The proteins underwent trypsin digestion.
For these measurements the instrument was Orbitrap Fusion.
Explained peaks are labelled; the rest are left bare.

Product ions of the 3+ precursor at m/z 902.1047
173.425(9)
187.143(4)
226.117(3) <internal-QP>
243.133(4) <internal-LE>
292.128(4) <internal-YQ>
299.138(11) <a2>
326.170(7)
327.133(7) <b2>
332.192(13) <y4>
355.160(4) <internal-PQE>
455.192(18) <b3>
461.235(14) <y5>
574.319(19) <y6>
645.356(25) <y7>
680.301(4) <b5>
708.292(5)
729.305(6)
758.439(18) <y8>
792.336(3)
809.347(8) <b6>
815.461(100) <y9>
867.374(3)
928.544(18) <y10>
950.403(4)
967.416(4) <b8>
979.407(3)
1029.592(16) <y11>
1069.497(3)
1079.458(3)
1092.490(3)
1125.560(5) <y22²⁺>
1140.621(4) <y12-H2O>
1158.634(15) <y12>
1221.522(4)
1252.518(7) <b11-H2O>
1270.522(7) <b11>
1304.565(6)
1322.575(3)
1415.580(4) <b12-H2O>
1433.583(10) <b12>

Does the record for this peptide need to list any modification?
No, none to report.

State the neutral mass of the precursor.
Neutral mass = 3 × (m/z − 1.00728) = 2703.292 Da.

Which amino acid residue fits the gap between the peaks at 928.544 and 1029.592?
Gap: 101.048 | Match: threonine (T) | Residue mass: 101.048

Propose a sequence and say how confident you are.
YYQPQEGTTDSYLETIGLAIEGGAK 99%

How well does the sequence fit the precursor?
The expected m/z is 902.1045, making the error +0.3 ppm.

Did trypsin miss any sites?
Zero.